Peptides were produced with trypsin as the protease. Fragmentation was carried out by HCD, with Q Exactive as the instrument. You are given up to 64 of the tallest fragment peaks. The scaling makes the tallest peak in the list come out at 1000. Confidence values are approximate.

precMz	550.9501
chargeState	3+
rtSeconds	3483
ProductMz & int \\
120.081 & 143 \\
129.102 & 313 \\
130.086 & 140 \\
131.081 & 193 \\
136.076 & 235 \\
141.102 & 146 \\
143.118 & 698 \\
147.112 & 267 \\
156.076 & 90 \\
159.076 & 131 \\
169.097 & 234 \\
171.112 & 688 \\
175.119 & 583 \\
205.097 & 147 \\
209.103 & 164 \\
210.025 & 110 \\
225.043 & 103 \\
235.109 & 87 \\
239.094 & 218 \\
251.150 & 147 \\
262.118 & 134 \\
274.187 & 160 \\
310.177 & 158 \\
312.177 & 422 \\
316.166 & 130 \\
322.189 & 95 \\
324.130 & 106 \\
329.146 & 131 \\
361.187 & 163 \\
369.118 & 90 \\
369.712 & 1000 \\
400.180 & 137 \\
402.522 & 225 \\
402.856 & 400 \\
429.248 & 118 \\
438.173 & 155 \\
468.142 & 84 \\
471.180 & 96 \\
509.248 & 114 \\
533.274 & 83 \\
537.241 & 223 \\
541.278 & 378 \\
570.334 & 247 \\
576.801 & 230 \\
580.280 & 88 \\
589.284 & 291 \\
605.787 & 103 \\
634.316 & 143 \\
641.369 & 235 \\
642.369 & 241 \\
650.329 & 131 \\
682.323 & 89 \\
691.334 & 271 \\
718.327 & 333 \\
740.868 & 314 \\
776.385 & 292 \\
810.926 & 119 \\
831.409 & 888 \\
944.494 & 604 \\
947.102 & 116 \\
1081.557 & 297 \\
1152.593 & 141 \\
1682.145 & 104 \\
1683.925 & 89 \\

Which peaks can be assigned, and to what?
{"831.41": "y6", "143.12": "a2", "171.11": "b2", "944.49": "y7", "175.12": "y1", "312.18": "y2", "541.28": "y8^2+", "718.33": "y5", "740.87": "y12^2+", "1081.56": "y8", "776.39": "y13^2+", "589.28": "y4", "691.33": "y11^2+", "136.08": "imm Y", "576.80": "y9^2+", "209.10": "int AH", "438.17": "int NDAH", "251.15": "int HL", "634.32": "y10^2+", "1152.59": "y9", "400.18": "int AVND", "329.15": "int VND", "324.13": "int DAH", "322.19": "int AHL", "682.32": "y11-18^2+"}

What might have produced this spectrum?
VAVNDAHLLQ[Deamidated]YNHR
Match probability: 95%

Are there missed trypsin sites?
There are none.

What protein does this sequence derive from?
Galectin-3 (LGALS3, P17931), residues 211 to 224.